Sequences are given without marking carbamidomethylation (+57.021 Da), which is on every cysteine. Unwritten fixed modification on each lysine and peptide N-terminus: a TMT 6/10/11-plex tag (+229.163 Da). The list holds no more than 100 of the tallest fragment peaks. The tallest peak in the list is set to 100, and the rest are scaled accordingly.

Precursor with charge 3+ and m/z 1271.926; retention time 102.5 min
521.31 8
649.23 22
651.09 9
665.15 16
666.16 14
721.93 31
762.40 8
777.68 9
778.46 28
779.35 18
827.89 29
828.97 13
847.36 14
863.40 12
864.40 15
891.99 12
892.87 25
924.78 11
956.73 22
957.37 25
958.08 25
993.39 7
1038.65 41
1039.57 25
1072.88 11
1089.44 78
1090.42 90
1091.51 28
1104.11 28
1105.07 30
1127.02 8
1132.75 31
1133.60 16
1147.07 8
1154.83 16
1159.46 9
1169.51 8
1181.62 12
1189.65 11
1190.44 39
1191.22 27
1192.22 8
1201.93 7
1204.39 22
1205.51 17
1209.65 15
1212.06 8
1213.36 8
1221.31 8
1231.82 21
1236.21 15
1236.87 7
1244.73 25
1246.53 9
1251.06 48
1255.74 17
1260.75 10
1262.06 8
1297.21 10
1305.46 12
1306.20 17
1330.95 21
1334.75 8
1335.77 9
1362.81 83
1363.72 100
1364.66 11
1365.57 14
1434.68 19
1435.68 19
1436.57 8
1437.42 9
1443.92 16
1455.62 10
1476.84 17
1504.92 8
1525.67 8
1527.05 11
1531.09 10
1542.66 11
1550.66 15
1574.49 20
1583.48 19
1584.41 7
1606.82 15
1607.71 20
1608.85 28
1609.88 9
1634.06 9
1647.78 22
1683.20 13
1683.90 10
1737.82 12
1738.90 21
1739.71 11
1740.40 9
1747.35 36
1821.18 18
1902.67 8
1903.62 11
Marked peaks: 521.31: y4, 649.23: y5, 762.40: y6, 863.40: y7, 1089.44: y9, 1204.39: y10, 777.68: b11^2+, 891.99: b13^2+, 1189.65: b18^2+, 1525.67: b24^2+, 956.73: y24^3+ or b14^2+, 1434.68: y24^2+ or y12, 1205.51: y10 M+1
Interpretation: M(ox)MLPPECSHLLVEEYMGDTEDPETLQAQFR selected as M+2 (50%); else MM(ox)LPPECSHLLVEEYMGDTEDPETLQAQFR selected as M+2 (40%)
Positional isomers that this scan does not fully resolve.
From protein: Pyrethroid hydrolase Ces2a (Ces2a, Q8QZR3)
Species: Mus musculus
Precursor neutral mass: 3812.756 Da (M+2 peak)

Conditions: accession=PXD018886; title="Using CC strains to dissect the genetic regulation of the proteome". Source species: Mus musculus. Sample details: material: liver; strain: Collaborative Cross inbred strains (mixed); mixed: 10 Collaborative Cross mice of both sexes plus pooled reference channel. Proteins were proteolysed with trypsin. Instrument used: Orbitrap Fusion Lumos. Fragmentation used: CID. MS2 resolution: low (0.5 m/z tolerance).